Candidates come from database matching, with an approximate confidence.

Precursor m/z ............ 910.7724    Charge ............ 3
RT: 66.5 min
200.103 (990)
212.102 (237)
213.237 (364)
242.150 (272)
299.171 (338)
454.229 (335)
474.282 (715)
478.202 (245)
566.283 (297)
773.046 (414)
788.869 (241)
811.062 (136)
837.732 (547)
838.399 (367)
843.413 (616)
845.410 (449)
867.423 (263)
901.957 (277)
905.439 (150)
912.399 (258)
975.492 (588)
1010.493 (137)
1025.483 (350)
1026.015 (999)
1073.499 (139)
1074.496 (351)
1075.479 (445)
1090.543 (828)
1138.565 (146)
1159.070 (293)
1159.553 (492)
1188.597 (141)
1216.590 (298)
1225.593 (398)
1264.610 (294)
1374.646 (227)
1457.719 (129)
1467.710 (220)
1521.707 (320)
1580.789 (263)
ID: MAPNHETFLLSAATDEERQDWIR
P(correct): 90%
Modifications: none
Chemical formula: C118H180N34O39S
Error: +3.2 ppm
Bond coverage: 11 of 22
Protein: Rho GTPase activating protein (DPMN_032732, A0A9D4RJ70)
Protein positions: 155-177
Precursor neutral mass: 2729.295 Da
Residues whose order the peaks leave open: M1-A2, S11-D15, E16-D20, W21-R23
Peak labels: 474.282 is y3, 566.283 is y8²⁺, 788.869 is y13²⁺, 845.410 is y14²⁺, 901.957 is y15²⁺, 975.492 is y16²⁺, 1026.015 is y17²⁺, 1090.543 is y18²⁺, 1159.070 is y19²⁺, 811.062 is y20³⁺, 1264.610 is y21²⁺, 843.413 is y21³⁺, 1467.710 is b14-NH3, 478.202 is int PNHE

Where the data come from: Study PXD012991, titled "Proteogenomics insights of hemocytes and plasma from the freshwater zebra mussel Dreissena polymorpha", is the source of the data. The sample is from Dreissena polymorpha. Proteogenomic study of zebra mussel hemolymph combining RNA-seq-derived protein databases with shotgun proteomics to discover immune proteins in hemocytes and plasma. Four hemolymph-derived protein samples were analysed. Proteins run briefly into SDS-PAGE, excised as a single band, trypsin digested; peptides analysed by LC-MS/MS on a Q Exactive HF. Digested with trypsin.